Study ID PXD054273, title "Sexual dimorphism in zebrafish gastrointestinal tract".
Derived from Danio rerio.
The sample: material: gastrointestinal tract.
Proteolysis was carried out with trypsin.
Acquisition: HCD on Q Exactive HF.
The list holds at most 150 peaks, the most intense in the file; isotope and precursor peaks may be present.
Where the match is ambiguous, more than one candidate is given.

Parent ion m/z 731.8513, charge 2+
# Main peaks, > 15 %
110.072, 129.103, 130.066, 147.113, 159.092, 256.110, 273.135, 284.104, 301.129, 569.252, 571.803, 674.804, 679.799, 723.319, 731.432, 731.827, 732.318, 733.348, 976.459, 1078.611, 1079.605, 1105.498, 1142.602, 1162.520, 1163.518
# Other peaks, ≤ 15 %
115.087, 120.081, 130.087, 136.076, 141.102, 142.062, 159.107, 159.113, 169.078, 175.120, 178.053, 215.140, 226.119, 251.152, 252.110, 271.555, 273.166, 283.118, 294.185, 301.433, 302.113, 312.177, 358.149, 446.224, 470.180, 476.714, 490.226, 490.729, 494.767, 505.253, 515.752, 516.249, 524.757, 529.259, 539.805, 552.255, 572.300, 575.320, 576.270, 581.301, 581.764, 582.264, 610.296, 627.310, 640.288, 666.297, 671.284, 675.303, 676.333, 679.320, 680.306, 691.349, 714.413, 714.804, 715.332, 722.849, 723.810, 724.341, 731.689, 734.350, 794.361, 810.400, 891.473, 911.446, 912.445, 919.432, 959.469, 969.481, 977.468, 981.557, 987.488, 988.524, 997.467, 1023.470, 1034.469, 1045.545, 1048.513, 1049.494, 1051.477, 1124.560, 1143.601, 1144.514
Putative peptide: DWLHTASQETFK, 0.99
PTMs: none; Molecular formula: C66H95N17O21; Precursor error: -0.5 ppm; Bonds covered: 7 of 11; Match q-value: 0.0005; Protein match: Acid sphingomyelinase-like phosphodiesterase (smpdl3b, A0A8M1P530); Residues: 163-174; Neutral mass: 1461.688 Da; Stretches of unproven order: D1-W2, S7-T10
Assigned peaks: 147.113 (y1) | 294.185 (y2) | 810.400 (y7) | 911.446 (y8) | 1048.513 (y9) | 524.757 (y9(2+)) | 581.301 (y10(2+)) | 302.113 (b2) | 552.255 (b4) | 724.341 (b6) | 129.103 (y1-H2O) | 130.087 (y1-NH3) | 515.752 (y9-H2O(2+)) | 284.104 (b2-H2O) | 722.849 (p-H2O(2+)) | 110.072 (Imm-H) | 120.081 (Imm-F) | 159.092 (Imm-W) | 516.249 (y9-H2O(2+) isotope) | 912.445 (y8 isotope)